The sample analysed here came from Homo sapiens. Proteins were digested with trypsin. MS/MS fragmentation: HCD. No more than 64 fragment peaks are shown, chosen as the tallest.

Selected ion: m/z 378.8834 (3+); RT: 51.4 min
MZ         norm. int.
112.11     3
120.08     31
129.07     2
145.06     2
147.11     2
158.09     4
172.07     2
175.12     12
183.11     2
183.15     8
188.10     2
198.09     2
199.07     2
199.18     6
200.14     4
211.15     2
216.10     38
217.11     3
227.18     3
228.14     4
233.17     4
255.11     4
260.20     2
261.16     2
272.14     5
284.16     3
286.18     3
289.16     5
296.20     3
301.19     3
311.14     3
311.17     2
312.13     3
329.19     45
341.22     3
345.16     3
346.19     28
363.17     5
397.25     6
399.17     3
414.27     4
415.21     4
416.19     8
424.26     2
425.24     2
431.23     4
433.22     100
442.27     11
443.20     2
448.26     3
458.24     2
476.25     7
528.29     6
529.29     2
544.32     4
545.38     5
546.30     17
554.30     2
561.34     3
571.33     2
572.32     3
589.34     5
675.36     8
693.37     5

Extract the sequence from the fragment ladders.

Since the precursor at m/z 378.8834 has charge 3+, its neutral mass is 1133.628 Da.

y ladder from the C-terminus, baseline water + proton = 19.018:
y1 175.12: +156.10 = R
y2 289.16: +114.04 = N
y3 346.19: +57.03 = G
y4 433.22: +87.03 = S
y5 546.30: +113.08 = L/I
y6 693.37: +147.07 = F
From the final y ion to the whole peptide (MH+): 441.27 = an unresolved gap

Start at 1.007 (a proton) and follow the b series from the N-terminus:
b2 216.10: +215.09 = a gap, perhaps N + T, or Q + S
b3 329.19: +113.09 = L/I
b4 442.27: +113.08 = L/I
b5 589.34: +147.07 = F

These singly charged ions give only part of the sequence: <215.09>LLFLSGNR. Leu and Ile weigh the same, so both are written L.

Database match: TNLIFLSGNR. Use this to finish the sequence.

TN accounts for the 215.09 gap (calc. 215.091).
Its calculated mass is 1133.619 Da, and the precursor gives 1133.628.

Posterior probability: 99%
Peak labels:
* 120.08 = imm. F
* 145.06 = int(SG)
* 158.09 = y1-NH3+
* 172.07 = int(GN)
* 175.12 = y1+
* 188.10 = a2+
* 198.09 = b2-H2O+
* 199.07 = b2-NH3+
* 199.18 = int(LI-CO)
* 200.14 = int(NL-CO)
* 216.10 = b2+
* 217.11 = y4++
* 227.18 = int(LI)
* 228.14 = int(NL)
* 233.17 = int(IF-CO)
* 261.16 = int(IF)
* 272.14 = y2-NH3+
* 289.16 = y2+
* 301.19 = a3+
* 311.17 = b3-H2O+
* 329.19 = b3+
* 341.22 = int(NLI)
* 346.19 = y3+
* 414.27 = a4+
* 415.21 = y4-H2O+
* 416.19 = y4-NH3+
* 424.26 = b4-H2O+
* 425.24 = b4-NH3+
* 433.22 = y4+
* 442.27 = b4+
* 528.29 = y5-H2O+
* 546.30 = y5+
* 561.34 = a5+
* 571.33 = b5-H2O+
* 572.32 = b5-NH3+
* 589.34 = b5+
* 675.36 = y6-H2O+
* 693.37 = y6+